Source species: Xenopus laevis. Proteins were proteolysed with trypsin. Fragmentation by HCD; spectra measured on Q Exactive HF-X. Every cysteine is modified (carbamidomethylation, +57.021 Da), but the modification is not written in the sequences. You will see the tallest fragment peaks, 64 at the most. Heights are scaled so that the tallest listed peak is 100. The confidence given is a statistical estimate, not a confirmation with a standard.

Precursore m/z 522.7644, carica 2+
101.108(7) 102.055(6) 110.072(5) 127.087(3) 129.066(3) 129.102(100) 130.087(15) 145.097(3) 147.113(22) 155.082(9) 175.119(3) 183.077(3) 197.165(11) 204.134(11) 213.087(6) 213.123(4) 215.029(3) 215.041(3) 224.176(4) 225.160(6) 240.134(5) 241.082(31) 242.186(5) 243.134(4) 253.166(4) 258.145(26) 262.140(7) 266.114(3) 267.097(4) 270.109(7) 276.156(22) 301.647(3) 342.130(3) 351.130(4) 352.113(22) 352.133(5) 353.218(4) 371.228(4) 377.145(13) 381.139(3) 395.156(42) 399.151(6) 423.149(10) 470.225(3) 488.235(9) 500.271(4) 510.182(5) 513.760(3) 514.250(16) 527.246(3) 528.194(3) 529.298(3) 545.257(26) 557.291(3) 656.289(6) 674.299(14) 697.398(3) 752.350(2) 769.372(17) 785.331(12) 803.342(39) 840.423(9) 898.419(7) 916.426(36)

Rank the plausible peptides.
KLEEGPDEK
Confidence: 99%

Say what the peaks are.
  101.11 a1
  102.06 imm. E
  127.09 internal GP-CO
  129.10 y1-H2O
  130.09 y1-NH3
  147.11 y1
  155.08 internal GP
  213.09 internal PD
  224.18 b2-H2O
  225.16 b2-NH3
  242.19 b2
  243.13 internal LE
  258.15 y2-H2O
  270.11 internal GPD
  276.16 y2
  342.13 internal PDE
  353.22 b3-H2O
  371.23 b3
  399.15 internal EGPD
  470.23 y4-H2O
  488.24 y4
  500.27 b4
  513.76 prec-H2O(2+)
  514.25 prec-NH3(2+)
  527.25 y5-H2O
  529.30 a5
  545.26 y5
  557.29 b5
  656.29 y6-H2O
  674.30 y6
  752.35 b7-NH3
  769.37 b7
  785.33 y7-H2O
  803.34 y7
  898.42 b8
  916.43 y8

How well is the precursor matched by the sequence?
Against the calculated m/z of 522.7640, the error is +0.7 ppm.